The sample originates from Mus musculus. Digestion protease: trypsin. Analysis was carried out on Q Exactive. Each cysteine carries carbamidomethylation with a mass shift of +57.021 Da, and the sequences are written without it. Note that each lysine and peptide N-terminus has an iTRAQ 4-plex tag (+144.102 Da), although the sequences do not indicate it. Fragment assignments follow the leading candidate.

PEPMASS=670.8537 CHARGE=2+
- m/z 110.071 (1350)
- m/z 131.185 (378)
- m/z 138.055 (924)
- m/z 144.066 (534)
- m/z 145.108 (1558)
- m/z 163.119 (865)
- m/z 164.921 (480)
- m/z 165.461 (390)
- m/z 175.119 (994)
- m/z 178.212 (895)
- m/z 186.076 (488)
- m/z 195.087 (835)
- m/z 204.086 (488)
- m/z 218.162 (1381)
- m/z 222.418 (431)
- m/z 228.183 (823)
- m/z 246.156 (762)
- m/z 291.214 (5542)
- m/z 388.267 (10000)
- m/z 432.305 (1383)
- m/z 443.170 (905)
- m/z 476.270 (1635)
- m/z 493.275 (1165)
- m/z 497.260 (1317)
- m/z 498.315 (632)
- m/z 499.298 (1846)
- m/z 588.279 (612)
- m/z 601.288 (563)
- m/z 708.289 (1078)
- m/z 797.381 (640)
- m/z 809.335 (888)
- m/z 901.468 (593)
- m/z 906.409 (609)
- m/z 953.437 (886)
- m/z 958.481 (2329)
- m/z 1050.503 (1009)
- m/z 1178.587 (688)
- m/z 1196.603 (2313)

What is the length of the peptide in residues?
The peptide has 10 residues.

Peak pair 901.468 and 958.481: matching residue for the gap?
The gap is 57.013, which matches glycine (G), residue mass 57.021.

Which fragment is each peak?
y1 291.214, y2 388.267, y7 901.468, y8 958.481, b1 246.156, b4 497.260, b8 953.437, b9 1050.503, y3-H2O 498.315, y3-NH3 499.298, a1 218.162, int. HG 195.087, immonium H 110.071, cleaved tag 145.108

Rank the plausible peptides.
  THGGPCAQPK (99%)

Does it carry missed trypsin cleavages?
None.

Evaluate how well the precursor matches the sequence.
That is an error of +1.3 ppm, since the calculated m/z is 670.8528.

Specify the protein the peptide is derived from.
Luteinizing hormone beta (Lhb, A0A571BEL8), residues 81 to 90.